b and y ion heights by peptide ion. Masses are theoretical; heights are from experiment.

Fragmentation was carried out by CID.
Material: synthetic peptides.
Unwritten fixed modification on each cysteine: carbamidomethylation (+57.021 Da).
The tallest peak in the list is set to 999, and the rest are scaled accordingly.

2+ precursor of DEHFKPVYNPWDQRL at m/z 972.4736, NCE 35
peak(382.136, 140) <b3>
peak(416.262, 260) <y3>
peak(529.204, 160) <b4>
peak(531.289, 20) <y4>
peak(657.299, 120) <b5>
peak(708.375, 30) <y11++>
peak(754.352, 10) <b6>
peak(781.909, 20) <y12++>
peak(814.421, 130) <y6>
peak(850.439, 220) <y13++>
peak(853.420, 40) <b7>
peak(906.926, 60) <b14++>
peak(914.960, 290) <y14++>
peak(928.464, 110) <y7>
peak(1016.484, 50) <b8>
peak(1091.527, 90) <y8>
peak(1130.526, 80) <b9>
peak(1190.595, 20) <y9>
peak(1287.648, 999) <y10>
peak(1413.659, 40) <b11>
peak(1415.743, 150) <y11>
peak(1528.686, 300) <b12>
peak(1562.811, 50) <y12>

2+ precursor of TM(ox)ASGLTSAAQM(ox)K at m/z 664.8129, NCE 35
peak(249.090, 264) <b2>
peak(294.148, 139) <y2>
peak(320.127, 125) <b3>
peak(407.159, 125) <b4>
peak(422.207, 180) <y3>
peak(464.181, 55) <b5>
peak(493.244, 472) <y4>
peak(540.771, 28) <y11++>
peak(564.281, 347) <y5>
peak(577.265, 264) <b6>
peak(614.289, 153) <y12++>
peak(651.313, 666) <y6>
peak(678.313, 97) <b7>
peak(752.361, 999) <y7>
peak(765.345, 97) <b8>
peak(836.382, 153) <b9>
peak(865.445, 222) <y8>
peak(907.419, 125) <b10>
peak(922.466, 527) <y9>
peak(1009.498, 513) <y10>
peak(1035.478, 55) <b11>
peak(1080.535, 930) <y11>
peak(1182.513, 55) <b12>

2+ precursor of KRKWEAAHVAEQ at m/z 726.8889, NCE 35
peak(285.203, 10) <b2>
peak(347.156, 20) <y3>
peak(413.298, 20) <b3>
peak(446.225, 30) <y4>
peak(504.280, 80) <b8++>
peak(553.815, 460) <b9++>
peak(583.283, 110) <y5>
peak(589.333, 370) <b10++>
peak(599.378, 20) <b4>
peak(654.321, 999) <y6>
peak(662.841, 110) <y11++>
peak(799.457, 60) <b6>
peak(854.400, 30) <y8>
peak(870.494, 140) <b7>
peak(1007.553, 170) <b8>
peak(1040.480, 20) <y9>
peak(1106.622, 130) <b9>
peak(1168.575, 50) <y10>
peak(1177.659, 70) <b10>

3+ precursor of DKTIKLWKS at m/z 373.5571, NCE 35
peak(173.092, 32) <b3++>
peak(210.616, 32) <y3++>
peak(229.634, 32) <b4++>
peak(234.145, 95) <y2>
peak(244.129, 174) <b2>
peak(267.158, 634) <y4++>
peak(293.682, 63) <b5++>
peak(331.205, 190) <y5++>
peak(345.177, 333) <b3>
peak(350.224, 174) <b6++>
peak(387.747, 159) <y6++>
peak(420.224, 508) <y3>
peak(438.271, 999) <y7++>
peak(443.263, 79) <b7++>
peak(458.261, 301) <b4>
peak(502.319, 63) <y8++>
peak(507.311, 381) <b8++>
peak(533.308, 460) <y4>
peak(586.356, 190) <b5>
peak(661.403, 127) <y5>
peak(699.440, 16) <b6>
peak(885.519, 32) <b7>

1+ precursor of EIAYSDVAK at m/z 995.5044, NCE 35
peak(314.171, 110) <b3>
peak(317.218, 280) <y3>
peak(432.245, 330) <y4>
peak(477.234, 130) <b4>
peak(519.277, 679) <y5>
peak(564.266, 50) <b5>
peak(679.293, 420) <b6>
peak(682.341, 889) <y6>
peak(753.378, 999) <y7>
peak(778.362, 639) <b7>
peak(849.399, 370) <b8>
peak(866.462, 450) <y8>

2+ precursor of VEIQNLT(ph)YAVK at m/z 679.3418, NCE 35
peak(229.118, 490) <b2>
peak(246.181, 150) <y2>
peak(317.218, 260) <y3>
peak(342.202, 210) <b3>
peak(387.694, 10) <y6++>
peak(470.261, 190) <b4>
peak(480.282, 430) <y4>
peak(508.744, 160) <y8++>
peak(565.286, 929) <y9++>
peak(584.304, 190) <b5>
peak(661.296, 999) <y5>
peak(697.388, 160) <b6>
peak(774.380, 270) <y6>
peak(878.402, 20) <b7>
peak(888.423, 939) <y7>
peak(1016.481, 140) <y8>
peak(1041.465, 50) <b8>
peak(1112.502, 80) <b9>
peak(1129.565, 470) <y9>
peak(1211.571, 90) <b10>
peak(1258.608, 10) <y10>

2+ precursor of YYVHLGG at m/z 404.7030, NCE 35
peak(133.061, 10) <y2>
peak(241.640, 10) <y5++>
peak(246.145, 30) <y3>
peak(327.134, 330) <b2>
peak(338.676, 10) <b5++>
peak(367.187, 60) <b6++>
peak(383.204, 80) <y4>
peak(426.202, 10) <b3>
peak(482.272, 999) <y5>
peak(563.261, 50) <b4>
peak(645.336, 180) <y6>
peak(676.345, 40) <b5>

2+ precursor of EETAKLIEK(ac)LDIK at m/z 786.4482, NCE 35
peak(259.092, 50) <b2>
peak(260.197, 320) <y2>
peak(360.140, 30) <b3>
peak(375.224, 130) <y3>
peak(394.232, 10) <y6++>
peak(431.177, 40) <b4>
peak(457.745, 10) <b8++>
peak(488.308, 110) <y4>
peak(542.798, 60) <b9++>
peak(559.272, 80) <b5>
peak(571.363, 80) <y9++>
peak(599.340, 20) <b10++>
peak(606.882, 70) <y10++>
peak(656.853, 140) <b11++>
peak(657.406, 390) <y11++>
peak(658.413, 579) <y5>
peak(672.356, 280) <b6>
peak(713.395, 70) <b12++>
peak(721.927, 290) <y12++>
peak(900.540, 779) <y7>
peak(914.483, 270) <b8>
peak(1013.624, 999) <y8>
peak(1084.589, 110) <b9>
peak(1141.719, 270) <y9>
peak(1197.672, 140) <b10>
peak(1212.756, 70) <y10>
peak(1312.699, 999) <b11>
peak(1313.804, 220) <y11>
peak(1425.784, 170) <b12>
peak(1442.846, 30) <y12>

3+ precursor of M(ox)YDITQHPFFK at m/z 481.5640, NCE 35
peak(311.106, 166) <b2>
peak(338.184, 111) <y5++>
peak(402.214, 111) <y6++>
peak(426.133, 111) <b3>
peak(453.195, 833) <b7++>
peak(509.279, 555) <y8++>
peak(538.302, 278) <y4>
peak(539.217, 111) <b4>
peak(566.793, 999) <y9++>
peak(648.325, 500) <y10++>
peak(675.361, 55) <y5>

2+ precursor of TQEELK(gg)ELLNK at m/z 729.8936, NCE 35
peak(230.114, 260) <b2>
peak(261.156, 450) <y2>
peak(359.156, 260) <b3>
peak(374.240, 559) <y3>
peak(422.214, 40) <b6++>
peak(486.298, 320) <y7++>
peak(487.324, 569) <y4>
peak(488.199, 290) <b4>
peak(543.277, 50) <b8++>
peak(599.819, 430) <b9++>
peak(601.283, 380) <b5>
peak(615.340, 589) <y9++>
peak(616.366, 989) <y5>
peak(656.841, 260) <b10++>
peak(679.370, 120) <y10++>
peak(843.421, 460) <b6>
peak(858.504, 749) <y6>
peak(971.588, 370) <y7>
peak(972.463, 470) <b7>
peak(1085.547, 460) <b8>
peak(1100.631, 509) <y8>
peak(1198.631, 729) <b9>
peak(1229.674, 999) <y9>
peak(1312.674, 220) <b10>